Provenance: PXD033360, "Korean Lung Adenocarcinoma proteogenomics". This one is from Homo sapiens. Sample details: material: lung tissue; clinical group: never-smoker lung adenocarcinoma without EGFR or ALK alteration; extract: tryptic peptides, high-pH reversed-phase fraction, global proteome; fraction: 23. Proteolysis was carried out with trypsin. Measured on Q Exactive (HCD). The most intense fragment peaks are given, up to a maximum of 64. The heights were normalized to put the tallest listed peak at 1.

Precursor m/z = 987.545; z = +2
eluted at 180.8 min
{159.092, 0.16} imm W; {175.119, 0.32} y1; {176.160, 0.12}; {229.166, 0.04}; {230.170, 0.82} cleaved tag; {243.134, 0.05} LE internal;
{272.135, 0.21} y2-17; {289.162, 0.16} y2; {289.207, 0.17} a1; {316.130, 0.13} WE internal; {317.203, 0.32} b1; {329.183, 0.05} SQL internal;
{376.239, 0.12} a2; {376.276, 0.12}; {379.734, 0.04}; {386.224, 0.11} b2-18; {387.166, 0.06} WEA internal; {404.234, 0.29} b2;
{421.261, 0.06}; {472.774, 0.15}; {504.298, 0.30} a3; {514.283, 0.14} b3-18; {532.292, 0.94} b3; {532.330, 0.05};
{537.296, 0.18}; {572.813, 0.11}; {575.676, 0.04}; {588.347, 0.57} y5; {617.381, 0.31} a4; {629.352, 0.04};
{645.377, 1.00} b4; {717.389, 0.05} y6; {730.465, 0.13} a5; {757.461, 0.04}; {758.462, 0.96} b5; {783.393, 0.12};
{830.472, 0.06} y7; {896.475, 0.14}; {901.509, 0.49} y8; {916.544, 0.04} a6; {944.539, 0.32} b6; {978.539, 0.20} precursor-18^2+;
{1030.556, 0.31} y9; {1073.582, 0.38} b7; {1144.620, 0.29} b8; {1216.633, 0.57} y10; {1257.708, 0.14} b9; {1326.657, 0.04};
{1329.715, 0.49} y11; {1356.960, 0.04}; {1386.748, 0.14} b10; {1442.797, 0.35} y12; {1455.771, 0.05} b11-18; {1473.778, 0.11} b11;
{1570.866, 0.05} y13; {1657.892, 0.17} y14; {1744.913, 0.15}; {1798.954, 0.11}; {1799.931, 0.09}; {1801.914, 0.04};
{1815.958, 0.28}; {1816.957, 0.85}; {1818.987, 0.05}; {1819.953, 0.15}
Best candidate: (tmt)-SSQLLWEALESLVNR, 0.99
Elemental formula: C85[13C]4H145N22[15N]O27 | Theoretical neutral mass: 1973.0785 Da | Share of listed intensity explained: 79% | Backbone bonds with an ion: 13 of 14 | Source protein: Inverted formin-2 (INF2, Q27J81) | Position in protein: 307-321 | Species: Homo sapiens